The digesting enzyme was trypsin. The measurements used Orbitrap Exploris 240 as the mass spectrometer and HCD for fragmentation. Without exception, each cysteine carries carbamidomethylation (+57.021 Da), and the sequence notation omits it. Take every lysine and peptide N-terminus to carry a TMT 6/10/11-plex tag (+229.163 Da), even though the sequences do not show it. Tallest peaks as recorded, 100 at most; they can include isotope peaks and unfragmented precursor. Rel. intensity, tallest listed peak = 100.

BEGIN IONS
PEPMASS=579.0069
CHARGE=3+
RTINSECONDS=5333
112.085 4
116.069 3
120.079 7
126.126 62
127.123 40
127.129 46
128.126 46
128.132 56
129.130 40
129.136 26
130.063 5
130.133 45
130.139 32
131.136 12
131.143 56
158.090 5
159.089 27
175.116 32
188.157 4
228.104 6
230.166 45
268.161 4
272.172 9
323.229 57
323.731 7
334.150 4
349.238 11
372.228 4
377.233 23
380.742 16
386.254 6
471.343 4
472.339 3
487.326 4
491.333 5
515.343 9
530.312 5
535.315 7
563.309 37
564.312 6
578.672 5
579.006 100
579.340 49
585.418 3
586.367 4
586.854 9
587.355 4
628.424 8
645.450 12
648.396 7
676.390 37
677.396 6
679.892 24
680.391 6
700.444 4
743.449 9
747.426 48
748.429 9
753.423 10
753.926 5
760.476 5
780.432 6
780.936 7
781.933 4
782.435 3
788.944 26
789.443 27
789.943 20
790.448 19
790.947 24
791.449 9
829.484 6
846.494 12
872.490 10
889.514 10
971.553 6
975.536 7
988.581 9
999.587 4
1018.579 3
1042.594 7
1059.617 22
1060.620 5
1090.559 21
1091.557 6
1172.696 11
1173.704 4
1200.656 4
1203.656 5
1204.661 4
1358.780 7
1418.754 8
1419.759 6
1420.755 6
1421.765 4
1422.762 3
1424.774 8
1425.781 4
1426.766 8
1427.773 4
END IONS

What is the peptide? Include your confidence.
#1 FWLAVEDLKR | 0.99

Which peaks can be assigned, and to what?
[(579.006, "prec^3+"), (126.126, "reporter"), (323.229, "y3^2+"), (131.143, "reporter"), (128.132, "reporter"), (579.340, "prec^3+ 13C"), (747.426, "b4"), (128.126, "reporter"), (127.129, "reporter"), (130.133, "reporter"), (230.166, "tag ion"), (127.123, "reporter"), (129.130, "reporter"), (676.390, "b3"), (563.309, "b2"), (175.116, "y1"), (130.139, "reporter"), (159.089, "imm W"), (129.136, "reporter"), (679.892, "y9^2+"), (377.233, "b1"), (1059.617, "y7"), (1090.559, "b7"), (380.742, "y4^2+"), (846.494, "b5"), (131.136, "reporter"), (645.450, "y3"), (1172.696, "y8"), (349.238, "a1"), (889.514, "y5"), (872.490, "y5-NH3"), (988.581, "y6"), (748.429, "b4 13C"), (515.343, "y2-NH3"), (586.854, "y8^2+"), (743.449, "y4-NH3"), (628.424, "y3-NH3"), (120.079, "imm F"), (323.731, "y3^2+ 13C"), (1358.780, "y9"), (535.315, "a2"), (1042.594, "y7-NH3"), (975.536, "b6"), (648.396, "a3"), (971.553, "y6-NH3"), (680.391, "y9^2+ 13C"), (564.312, "b2 13C"), (677.396, "b3 13C"), (1091.557, "b7 13C"), (1060.620, "y7 13C"), (760.476, "y4"), (530.312, "y7^2+"), (158.090, "y1-NH3"), (586.367, "internal-DLK"), (1173.704, "y8 13C"), (112.085, "imm R-NH3"), (587.355, "y8^2+ 13C"), (471.343, "internal-LK"), (372.228, "y4-NH3^2+")]

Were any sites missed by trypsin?
Missed after K9; count 1.